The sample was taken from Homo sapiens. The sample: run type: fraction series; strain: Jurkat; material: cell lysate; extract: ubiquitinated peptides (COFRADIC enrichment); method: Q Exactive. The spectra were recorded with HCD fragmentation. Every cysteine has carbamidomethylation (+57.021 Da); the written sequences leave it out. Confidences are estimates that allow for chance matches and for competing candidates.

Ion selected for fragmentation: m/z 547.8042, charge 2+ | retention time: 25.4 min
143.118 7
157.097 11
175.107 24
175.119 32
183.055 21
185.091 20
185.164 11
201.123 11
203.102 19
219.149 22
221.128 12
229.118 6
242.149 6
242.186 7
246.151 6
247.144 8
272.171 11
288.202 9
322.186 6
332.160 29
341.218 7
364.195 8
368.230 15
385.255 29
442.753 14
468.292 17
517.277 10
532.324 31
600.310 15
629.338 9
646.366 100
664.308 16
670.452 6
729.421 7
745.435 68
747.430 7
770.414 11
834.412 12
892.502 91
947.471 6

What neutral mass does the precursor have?
1093.594 Da, i.e. (m/z − 1.00728) × 2.

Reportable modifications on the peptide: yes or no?
Modifications to report: none.

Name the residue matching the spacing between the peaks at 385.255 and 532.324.
With a residue mass of 147.068, phenylalanine (F) matches the gap of 147.069.

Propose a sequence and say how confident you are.
TTFVNFPLR
Confidence in the match: very strong

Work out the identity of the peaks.
- 175.107: a2
- 175.119: y1
- 185.091: b2-H2O
- 203.102: b2
- 219.149: internal FV-CO
- 247.144: internal FV
- 288.202: y2
- 332.160: b3-H2O
- 368.230: y3-NH3
- 385.255: y3
- 532.324: y4
- 629.338: y5-NH3
- 646.366: y5
- 745.435: y6
- 892.502: y7

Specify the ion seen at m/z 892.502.
Assignment for m/z 892.502: y7, i.e. the last 7 residues (FVNFPLR), charge 1+.

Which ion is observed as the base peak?
m/z 646.366 is identified as y5, representing the last 5 residues (NFPLR), charge 1+.

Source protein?
Ubiquitin carboxyl-terminal hydrolase 2 (USP2, O75604), residues 516 to 524.